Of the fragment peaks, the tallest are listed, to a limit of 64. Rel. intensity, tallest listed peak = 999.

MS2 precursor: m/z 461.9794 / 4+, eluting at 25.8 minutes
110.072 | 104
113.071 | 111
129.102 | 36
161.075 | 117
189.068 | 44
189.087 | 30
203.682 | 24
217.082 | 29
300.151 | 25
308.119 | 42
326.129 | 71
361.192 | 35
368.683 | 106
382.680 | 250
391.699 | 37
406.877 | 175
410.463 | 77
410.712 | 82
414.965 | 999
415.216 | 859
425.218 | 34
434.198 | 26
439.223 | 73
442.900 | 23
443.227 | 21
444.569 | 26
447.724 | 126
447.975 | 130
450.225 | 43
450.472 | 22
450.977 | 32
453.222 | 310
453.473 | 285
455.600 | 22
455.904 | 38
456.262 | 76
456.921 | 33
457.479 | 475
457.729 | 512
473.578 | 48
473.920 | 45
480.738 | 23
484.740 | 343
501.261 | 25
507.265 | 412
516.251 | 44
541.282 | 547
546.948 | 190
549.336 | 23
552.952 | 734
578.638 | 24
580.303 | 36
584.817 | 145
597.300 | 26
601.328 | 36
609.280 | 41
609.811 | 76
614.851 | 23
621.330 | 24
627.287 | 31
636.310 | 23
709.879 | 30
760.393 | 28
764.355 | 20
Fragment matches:
425.22: y3
391.70: y6^2
484.74: y7^2
541.28: y8^2
361.19: y8^3
609.81: y9^2
406.88: y9^3
444.57: y10^3
709.88: y11^2
473.58: y11^3
760.39: y12^2
507.27: y12^3
552.95: y13^3
414.97: y13^4
447.72: y14^4
189.07: b2
326.13: b3
627.29: b6
764.36: b7
382.68: b7^2
439.22: b8^2
308.12: b3-H2O
609.28: b6-H2O
161.08: a2
457.48: precursor-H2O^4
457.73: precursor-NH3^4
189.09: TS internal
110.07: immonium H
415.22: y13^4 iso1
447.98: y14^4 iso1
Suggested sequence: GMHTSLHLWNRSSYR 0.99
Modifications: none | Molecular formula: C80H121N27O22S | Calculated monoisotopic mass: 1843.8900 Da | Mass error: -0.8 ppm | Bonds covered: 10 of 14 | Neutral mass: 1843.888 Da | Stretches of unproven order: N10-S12, S13-R15

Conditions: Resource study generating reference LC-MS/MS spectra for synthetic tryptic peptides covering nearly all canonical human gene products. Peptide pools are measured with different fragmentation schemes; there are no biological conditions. The sample: run type: standard. Fragmentation used: HCD. Origin: chemical peptide synthesis.